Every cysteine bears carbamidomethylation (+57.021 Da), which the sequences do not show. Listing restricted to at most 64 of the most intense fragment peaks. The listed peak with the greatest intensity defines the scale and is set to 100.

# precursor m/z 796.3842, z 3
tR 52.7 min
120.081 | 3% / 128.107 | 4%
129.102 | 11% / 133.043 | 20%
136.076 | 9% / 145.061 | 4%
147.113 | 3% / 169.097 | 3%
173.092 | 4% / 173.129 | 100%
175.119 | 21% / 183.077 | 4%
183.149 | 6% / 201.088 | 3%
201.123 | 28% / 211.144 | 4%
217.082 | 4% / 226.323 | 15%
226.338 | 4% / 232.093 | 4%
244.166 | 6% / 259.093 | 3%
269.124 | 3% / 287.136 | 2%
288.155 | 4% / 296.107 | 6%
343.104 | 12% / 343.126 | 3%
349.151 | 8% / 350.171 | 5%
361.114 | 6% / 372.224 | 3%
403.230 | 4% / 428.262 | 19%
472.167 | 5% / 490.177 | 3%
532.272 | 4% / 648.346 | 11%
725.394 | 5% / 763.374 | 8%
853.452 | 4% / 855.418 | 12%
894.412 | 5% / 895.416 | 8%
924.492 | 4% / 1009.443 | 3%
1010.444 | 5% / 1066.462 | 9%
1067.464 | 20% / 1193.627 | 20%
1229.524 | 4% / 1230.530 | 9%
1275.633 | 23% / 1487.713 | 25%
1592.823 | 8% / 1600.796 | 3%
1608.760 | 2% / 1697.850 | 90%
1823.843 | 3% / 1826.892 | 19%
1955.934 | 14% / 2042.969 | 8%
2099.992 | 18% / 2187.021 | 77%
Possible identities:
1. TVSGSEEPLPDTYRPPEEVER: near certain
PTMs: none
Formula: C102H159N27O39
Precursor error: +0.8 ppm
Intensity explained: 64%
Cleavages seen: 13 of 20
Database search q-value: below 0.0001
Residues the ladder does not order: T1-V2, P10-D11, T12-R14, P15-E17, V19-E20
Explained peaks: y1 (175.119), y3 (403.230), y4 (532.272), y7 (855.418), y10 (1275.633), y12 (1487.713), y13 (1600.796), y14 (1697.850), y15 (1826.892), y16 (1955.934), y17 (2042.969), y18 (2099.992), y19 (2187.021), b2 (201.123), b3 (288.155), y2-NH3 (287.136), a2 (173.129), int. SG (145.061), int. PL-CO (183.149), int. PL (211.144), int. SE (217.082), int. SGS (232.093), int. EE (259.093), Imm-Y (136.076)

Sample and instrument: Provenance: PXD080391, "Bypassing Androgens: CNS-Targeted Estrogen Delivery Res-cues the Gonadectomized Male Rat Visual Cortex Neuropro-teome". Origin (species): Rattus norvegicus. Experimental condition: strain: Brown Norway; material: visual cortex; treatment: orchiectomy. Peptides were produced with trypsin as the protease. MS used: Orbitrap Exploris 480.